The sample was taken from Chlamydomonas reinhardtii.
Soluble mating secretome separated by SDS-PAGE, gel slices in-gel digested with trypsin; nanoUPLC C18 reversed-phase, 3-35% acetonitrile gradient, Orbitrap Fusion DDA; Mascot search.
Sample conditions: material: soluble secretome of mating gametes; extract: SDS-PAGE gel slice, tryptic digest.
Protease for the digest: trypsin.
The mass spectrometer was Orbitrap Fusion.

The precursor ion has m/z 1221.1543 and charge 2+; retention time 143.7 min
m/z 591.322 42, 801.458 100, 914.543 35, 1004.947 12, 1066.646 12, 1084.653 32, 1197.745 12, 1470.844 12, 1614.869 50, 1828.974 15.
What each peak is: y5 at 591.322; y7 +PL at 801.458; y8 +L at 914.543; y10 +GL at 1084.653; y11 +L at 1197.745; y14 +SAD at 1470.844; y16 +GS at 1614.869; y18 +DV at 1828.974; y10-H2O at 1066.646
Possible sequences:
* LGISGGGADVGSSADLGLLPLPTAFR, fairly confident
Modified residues: none
Theoretical neutral mass: 2440.2962 Da
Mass error: -0.9 ppm
Intensity explained: 96%
Backbone bonds with an ion: 8 of 25
Protein's organism: Chlamydomonas reinhardtii
Measured neutral mass: 2440.294 Da
Order taken from the database: L1-A8, D9-V10, G11-S12, S13-D15, G17-L18, P20-L21, P22-R26